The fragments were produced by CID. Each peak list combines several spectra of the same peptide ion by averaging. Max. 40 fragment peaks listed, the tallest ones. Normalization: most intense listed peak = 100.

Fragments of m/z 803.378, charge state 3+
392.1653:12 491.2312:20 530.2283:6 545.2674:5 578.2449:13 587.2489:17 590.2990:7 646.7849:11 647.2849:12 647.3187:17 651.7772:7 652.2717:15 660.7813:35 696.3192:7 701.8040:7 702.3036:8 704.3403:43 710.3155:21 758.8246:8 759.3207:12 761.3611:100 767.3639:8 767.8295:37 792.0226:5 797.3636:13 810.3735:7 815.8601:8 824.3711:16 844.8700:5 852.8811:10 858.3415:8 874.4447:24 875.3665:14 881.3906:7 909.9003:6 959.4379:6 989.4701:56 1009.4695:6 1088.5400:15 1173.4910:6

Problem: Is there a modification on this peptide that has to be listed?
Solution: Yes, the peptide carries carbamidomethylation on C21.

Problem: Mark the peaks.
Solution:
761.3611 → y8
989.4701 → y10
704.3403 → y7
767.8295 → b13++
660.7813 → b11++
874.4447 → y9
710.3155 → b12++
491.2312 → y4
647.3187 → y6
587.2489 → b10++
824.3711 → b14++
1088.5400 → y11
652.2717 → b11-NH3++
875.3665 → b7
797.3636 → precursor-H2O+++
578.2449 → b10-H2O++
759.3207 → b13-NH3++
392.1653 → y3
647.2849 → b5
852.8811 → b15++
858.3415 → b7-NH3
758.8246 → b13-H2O++
815.8601 → b14-NH3++
702.3036 → b12-NH3++ iso1
767.3639 → y15++
701.8040 → b12-NH3++
590.2990 → y5
651.7772 → b11-H2O++
881.3906 → b16++
959.4379 → b18++
909.9003 → b17++
530.2283 → b9++
1173.4910 → b10
545.2674 → int PSNFV

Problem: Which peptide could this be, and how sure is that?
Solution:
1. QSFFHNNPSNFVDLGGGVVGC[Carbamidomethyl]R, high, 99%

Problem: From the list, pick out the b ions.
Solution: b5, b7, b9, b10, b11, b12, b13, b14, b15, b16, b17 and b18.

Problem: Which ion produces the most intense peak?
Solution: The peak at m/z 761.3611 belongs to y8, i.e. the last 8 residues (GGGVVGCR), charge 1+.

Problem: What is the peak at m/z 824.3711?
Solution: m/z 824.3711 is assigned as b14++, that is, the first 14 residues (QSFFHNNPSNFVDL), charge 2+.

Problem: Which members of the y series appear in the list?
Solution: y3, y4, y5, y6, y7, y8, y9, y10, y11 and y15.